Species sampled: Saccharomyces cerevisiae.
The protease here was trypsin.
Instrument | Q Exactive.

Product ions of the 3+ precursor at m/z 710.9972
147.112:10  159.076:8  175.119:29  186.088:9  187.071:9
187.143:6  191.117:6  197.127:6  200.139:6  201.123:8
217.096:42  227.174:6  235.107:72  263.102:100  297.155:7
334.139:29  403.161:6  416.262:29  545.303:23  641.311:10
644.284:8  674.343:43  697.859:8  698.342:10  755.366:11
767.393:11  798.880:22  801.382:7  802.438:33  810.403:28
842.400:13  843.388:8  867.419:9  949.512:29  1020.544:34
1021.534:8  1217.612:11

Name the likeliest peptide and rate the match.
FDANSSDINM(+15.99)AFKEEGALR
Chance of being right: 99%
Lower-ranked matches: -

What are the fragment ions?
ion	m/z
int DA-CO	159.076
y1	175.119
int AN	186.088
int DA	187.071
a2	235.107
b2	263.102
b3	334.139
y4	416.262
y5	545.303
y11++	641.311
y6	674.343
y12++	697.859
y13++	755.366
y14++	798.880
y7	802.438
y15-CH4SO++	810.403
y15++	842.400
y8	949.512
y9	1020.544